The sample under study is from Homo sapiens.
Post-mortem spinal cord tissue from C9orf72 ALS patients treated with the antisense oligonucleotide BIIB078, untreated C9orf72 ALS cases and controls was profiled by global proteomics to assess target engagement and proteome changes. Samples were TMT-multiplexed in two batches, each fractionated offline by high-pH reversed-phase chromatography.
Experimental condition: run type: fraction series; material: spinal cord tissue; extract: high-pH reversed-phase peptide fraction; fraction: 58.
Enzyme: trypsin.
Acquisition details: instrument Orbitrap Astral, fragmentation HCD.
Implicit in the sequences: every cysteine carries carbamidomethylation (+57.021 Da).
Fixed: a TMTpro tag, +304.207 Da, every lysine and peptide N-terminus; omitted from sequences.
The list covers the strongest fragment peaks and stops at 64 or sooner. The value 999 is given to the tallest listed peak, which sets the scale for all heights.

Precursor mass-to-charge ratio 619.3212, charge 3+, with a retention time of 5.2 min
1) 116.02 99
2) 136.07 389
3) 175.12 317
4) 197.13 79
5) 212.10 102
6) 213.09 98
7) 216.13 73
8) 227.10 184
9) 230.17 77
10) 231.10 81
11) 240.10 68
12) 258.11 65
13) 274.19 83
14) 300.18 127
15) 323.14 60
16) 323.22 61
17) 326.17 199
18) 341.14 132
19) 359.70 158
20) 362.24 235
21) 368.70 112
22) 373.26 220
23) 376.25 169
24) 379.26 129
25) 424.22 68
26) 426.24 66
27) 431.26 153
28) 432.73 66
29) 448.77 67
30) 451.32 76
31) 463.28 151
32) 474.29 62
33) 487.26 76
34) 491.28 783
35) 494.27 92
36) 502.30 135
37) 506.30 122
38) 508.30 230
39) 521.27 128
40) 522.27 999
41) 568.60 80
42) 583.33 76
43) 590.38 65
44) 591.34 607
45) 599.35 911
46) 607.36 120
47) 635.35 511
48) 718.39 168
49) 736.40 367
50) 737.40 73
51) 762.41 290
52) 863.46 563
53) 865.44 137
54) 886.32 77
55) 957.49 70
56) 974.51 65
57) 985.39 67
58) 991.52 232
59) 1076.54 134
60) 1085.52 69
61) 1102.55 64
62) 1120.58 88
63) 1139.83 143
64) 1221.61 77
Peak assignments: 175.12 y(1) +R, 274.19 y(2) +V, 373.26 y(3) +V, 502.30 y(4) +E, 599.35 y(5) +P, 300.18 y(5)++, 762.41 y(6) +Y, 863.46 y(7) +T, 991.52 y(8) +Q, 1221.61 y(10) +TE, 362.24 b(1) +G, 522.27 b(2) +C, 635.35 b(3) +L, 736.40 b(4) +T, 865.44 b(5) +E, 487.26 y(8)-H2O++, 1102.55 y(9)-H2O, 718.39 b(4)-H2O, 1076.54 b(7)-H2O, 494.27 a(2), 607.36 a(3), 213.09 internal-TE-H2O, 227.10 internal-PE, 231.10 internal-TE, 258.11 internal-EQ, 326.17 internal-PEV, 136.07 imm(Y)
Likeliest peptide: GCLTEQTYPEVVR
Posterior probability: 99%
Modified residues: only the fixed ones
Precursor error: -2.8 ppm
Bonds covered: 12 of 12
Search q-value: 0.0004
Species: Homo sapiens
Measured neutral mass: 1854.942 Da
Stretches of unproven order: none